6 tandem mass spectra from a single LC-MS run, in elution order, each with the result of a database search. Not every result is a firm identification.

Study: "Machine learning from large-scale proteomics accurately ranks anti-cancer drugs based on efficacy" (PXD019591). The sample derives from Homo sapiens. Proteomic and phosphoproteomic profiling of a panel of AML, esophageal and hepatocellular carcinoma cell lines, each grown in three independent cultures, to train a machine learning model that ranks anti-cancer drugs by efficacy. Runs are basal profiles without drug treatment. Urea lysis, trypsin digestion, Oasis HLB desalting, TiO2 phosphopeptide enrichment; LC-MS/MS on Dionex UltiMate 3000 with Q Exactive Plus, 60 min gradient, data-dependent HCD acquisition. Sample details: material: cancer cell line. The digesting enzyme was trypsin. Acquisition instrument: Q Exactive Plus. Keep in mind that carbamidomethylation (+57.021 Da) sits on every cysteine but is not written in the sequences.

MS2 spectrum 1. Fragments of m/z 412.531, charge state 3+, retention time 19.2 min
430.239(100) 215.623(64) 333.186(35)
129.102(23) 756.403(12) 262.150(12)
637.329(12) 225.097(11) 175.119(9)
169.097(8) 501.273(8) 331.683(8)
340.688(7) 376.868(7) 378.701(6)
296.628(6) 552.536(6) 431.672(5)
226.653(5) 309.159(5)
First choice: S(+79.97)PSKPASAPASR
How sure: 85%
Not ruled out: SPS(+79.97)KPASAPASR 10%
The fragments leave the site open.
Cleavages seen: 6 of 11
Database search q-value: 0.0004
Neutral mass: 1234.571 Da
Ions assigned, assuming the first: 169.097 = PA internal; 175.119 = y1; 215.623 = y4²⁺; 262.150 = y2; 333.186 = y3; 378.701 = y8²⁺; 430.239 = y4; 501.273 = y5; 637.329 = b7-H3PO4; 756.403 = y8

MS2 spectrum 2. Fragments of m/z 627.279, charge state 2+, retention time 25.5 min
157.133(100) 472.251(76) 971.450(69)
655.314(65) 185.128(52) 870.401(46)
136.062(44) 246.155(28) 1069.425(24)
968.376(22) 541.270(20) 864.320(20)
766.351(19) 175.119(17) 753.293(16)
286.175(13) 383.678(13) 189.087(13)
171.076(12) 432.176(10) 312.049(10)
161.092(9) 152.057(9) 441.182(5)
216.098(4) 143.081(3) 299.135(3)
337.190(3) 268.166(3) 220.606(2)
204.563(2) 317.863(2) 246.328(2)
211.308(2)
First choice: AITSQNS(+79.97)PEAR
How sure: 99%
Cleavages seen: 7 of 10
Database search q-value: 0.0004
Neutral mass: 1252.543 Da
Ions assigned: 157.133 = a2; 161.092 = TS-CO internal; 171.076 = TS-H2O internal; 175.119 = y1; 185.128 = b2; 189.087 = TS internal; 216.098 = SQ internal; 246.155 = y2; 268.166 = b3-H2O; 286.175 = b3; 432.176 = y7-H2O²⁺; 441.182 = y7²⁺; 472.251 = y4; 541.270 = y5-H3PO4; 655.314 = y6-H3PO4; 753.293 = y6; 864.320 = y7-NH3; 870.401 = y8-H3PO4; 968.376 = y8; 971.450 = y9-H3PO4; 1069.425 = y9

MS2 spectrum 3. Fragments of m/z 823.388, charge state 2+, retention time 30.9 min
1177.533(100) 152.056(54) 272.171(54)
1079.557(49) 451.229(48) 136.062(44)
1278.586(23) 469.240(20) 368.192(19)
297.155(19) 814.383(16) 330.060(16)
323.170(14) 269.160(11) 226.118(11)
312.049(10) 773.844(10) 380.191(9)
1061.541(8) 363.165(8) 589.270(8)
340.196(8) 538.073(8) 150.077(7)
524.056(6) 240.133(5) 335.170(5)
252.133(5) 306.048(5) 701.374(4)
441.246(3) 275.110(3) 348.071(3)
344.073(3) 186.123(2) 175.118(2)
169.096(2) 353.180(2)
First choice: AGPAATPAQAQAAST(+79.97)PR
How sure: 75%
Not ruled out: AGPAATPAQAQAAS(+79.97)TPR 15%
The fragments leave the site open.
Neutral mass: 1644.761 Da
Ions assigned, assuming the first: 169.096 = PA internal; 175.118 = y1; 226.118 = b3; 240.133 = PAA internal; 269.160 = a4; 272.171 = y2; 297.155 = b4; 340.196 = a5; 368.192 = b5; 441.246 = a6; 451.229 = b6-H2O; 469.240 = b6; 589.270 = y11²⁺; 814.383 = prec-H2O²⁺; 1079.557 = y11-H3PO4; 1177.533 = y11; 1278.586 = y12

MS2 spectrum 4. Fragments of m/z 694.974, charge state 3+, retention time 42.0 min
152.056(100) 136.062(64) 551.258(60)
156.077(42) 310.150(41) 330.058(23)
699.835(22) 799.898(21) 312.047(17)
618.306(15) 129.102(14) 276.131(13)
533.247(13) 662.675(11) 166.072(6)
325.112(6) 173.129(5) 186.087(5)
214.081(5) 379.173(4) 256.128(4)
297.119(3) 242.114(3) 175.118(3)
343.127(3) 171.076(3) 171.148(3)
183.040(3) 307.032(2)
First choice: TS(+79.97)SESIYSRPGSSIPGSPGH
How sure: 55%
Not ruled out: T(+79.97)SSESIYSRPGSSIPGSPGH 20%; TSS(+79.97)ESIYSRPGSSIPGSPGH 15%
The fragments leave the site open.
Neutral mass: 2081.900 Da
Ions assigned, assuming the first: 156.077 = y1; 171.076 = b2-H3PO4; 242.114 = PGS internal; 276.131 = y6²⁺; 310.150 = y3; 379.173 = y4-H2O; 533.247 = y6-H2O; 551.258 = y6; 618.306 = y13²⁺; 699.835 = y14²⁺; 799.898 = y16²⁺

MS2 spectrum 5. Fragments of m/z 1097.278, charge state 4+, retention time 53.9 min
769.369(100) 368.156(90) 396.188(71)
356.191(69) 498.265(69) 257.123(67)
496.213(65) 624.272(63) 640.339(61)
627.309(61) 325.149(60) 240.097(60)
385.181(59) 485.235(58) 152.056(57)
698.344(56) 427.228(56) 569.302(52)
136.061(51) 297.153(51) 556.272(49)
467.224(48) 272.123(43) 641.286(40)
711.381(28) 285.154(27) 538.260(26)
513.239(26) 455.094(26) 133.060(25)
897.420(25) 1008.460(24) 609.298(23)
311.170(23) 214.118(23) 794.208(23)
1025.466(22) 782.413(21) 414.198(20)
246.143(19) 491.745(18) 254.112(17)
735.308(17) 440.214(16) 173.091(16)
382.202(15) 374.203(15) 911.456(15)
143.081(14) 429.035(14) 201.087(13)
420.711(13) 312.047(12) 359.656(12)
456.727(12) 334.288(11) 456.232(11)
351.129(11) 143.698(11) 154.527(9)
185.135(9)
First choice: no reliable match
Neutral mass: 4385.083 Da

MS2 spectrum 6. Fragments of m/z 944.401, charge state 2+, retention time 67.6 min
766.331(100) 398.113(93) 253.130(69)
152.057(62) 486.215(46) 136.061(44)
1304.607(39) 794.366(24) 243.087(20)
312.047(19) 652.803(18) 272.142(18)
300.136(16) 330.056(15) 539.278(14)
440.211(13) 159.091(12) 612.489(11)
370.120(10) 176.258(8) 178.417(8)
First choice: S(+79.97)MVWPGDGLVPDTAEPH
How sure: 90%
Cleavages seen: 4 of 16
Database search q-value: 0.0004
Neutral mass: 1886.787 Da
Ions assigned: 159.091 = imm(W); 253.130 = y2; 300.136 = b3-H3PO4; 370.120 = a3; 398.113 = b3; 440.211 = PGDGL internal; 486.215 = b4-H3PO4; 539.278 = PGDGLV internal; 652.803 = y13²⁺; 766.331 = y7; 1304.607 = y13